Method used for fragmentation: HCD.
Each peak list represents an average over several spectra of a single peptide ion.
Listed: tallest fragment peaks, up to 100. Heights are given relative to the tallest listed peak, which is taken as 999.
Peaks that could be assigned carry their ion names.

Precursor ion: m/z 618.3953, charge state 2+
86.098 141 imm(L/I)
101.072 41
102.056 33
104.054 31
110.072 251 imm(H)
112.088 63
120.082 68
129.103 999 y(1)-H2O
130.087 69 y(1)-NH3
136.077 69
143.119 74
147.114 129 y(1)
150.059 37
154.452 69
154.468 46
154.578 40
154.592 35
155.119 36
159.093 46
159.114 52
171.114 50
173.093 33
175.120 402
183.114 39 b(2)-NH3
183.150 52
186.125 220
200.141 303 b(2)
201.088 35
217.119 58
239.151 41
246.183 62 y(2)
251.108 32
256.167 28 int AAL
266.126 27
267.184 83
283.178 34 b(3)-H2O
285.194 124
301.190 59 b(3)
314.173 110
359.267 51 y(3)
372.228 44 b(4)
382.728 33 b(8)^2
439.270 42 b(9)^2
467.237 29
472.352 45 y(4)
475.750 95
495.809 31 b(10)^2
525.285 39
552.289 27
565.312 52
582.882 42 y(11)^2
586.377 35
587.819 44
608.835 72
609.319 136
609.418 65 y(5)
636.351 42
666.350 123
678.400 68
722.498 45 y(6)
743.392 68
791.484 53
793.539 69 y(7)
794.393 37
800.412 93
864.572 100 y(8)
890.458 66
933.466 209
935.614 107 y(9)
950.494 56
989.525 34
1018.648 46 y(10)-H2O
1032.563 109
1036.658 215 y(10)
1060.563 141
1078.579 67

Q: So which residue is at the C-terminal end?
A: It is lysine (K).

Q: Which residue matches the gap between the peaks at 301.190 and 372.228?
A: A gap of 71.038 fits alanine (A), residue mass 71.037.

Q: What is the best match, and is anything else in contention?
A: AKTAAALHILVK, 0.99

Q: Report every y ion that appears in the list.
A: y1, y2, y3, y4, y5, y6, y7, y8, y9, y10 and y11.

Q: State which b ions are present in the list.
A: b2, b3, b4, b8, b9 and b10.

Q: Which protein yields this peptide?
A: Peptidyl-prolyl cis-trans isomerase C (ppiC, P0A9L5), residues 2 to 13.